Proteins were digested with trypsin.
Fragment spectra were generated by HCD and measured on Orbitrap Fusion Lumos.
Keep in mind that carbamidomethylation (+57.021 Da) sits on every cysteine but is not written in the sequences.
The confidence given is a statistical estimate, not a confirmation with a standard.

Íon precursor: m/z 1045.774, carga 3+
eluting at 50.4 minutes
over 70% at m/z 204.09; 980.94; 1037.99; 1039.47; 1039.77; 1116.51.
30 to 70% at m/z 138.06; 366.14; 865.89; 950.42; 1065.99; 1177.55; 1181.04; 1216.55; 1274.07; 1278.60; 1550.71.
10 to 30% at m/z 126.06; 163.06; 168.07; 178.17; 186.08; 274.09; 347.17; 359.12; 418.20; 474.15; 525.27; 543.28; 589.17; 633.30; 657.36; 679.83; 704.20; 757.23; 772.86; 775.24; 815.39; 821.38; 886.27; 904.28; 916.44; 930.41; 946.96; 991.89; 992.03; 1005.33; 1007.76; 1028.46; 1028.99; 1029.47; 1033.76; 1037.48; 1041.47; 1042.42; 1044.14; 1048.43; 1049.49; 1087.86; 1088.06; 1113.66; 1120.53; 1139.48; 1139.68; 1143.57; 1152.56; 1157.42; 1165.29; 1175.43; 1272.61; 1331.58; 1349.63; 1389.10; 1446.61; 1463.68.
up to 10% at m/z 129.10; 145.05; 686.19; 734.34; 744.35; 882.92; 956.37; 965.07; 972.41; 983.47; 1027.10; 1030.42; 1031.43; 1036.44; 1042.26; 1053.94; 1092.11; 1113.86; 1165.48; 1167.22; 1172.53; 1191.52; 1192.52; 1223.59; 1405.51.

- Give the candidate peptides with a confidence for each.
  GGQ[+0.9840]DDDDAETGLTEGEGEGEEEKEPENLGK (prob. 95%)

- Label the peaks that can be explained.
  1039.77 p-H2O^3
1116.51 y21^2
980.94 y18^2
1065.99 y20^2
1181.04 y22^2
865.89 y16^2
1216.55 y23^2
1274.07 y24^2
904.28 b9
1446.61 y27^2
1331.58 y25^2
930.41 y17^2
1389.10 y26^2
1005.33 b10
1037.48 y19^2
704.20 b7
772.86 y14^2
775.24 b8
1175.43 b12
657.36 y6
359.12 b4
589.17 b6
474.15 b5
679.83 y12^2
543.28 y5-NH3
1007.76 y28^3
886.27 b9-H2O
757.23 b8-H2O
1028.46 y19-H2O^2
1157.42 b12-H2O
686.19 b7-H2O
1172.53 y22-NH3^2
744.35 y13^2
129.10 y1-H2O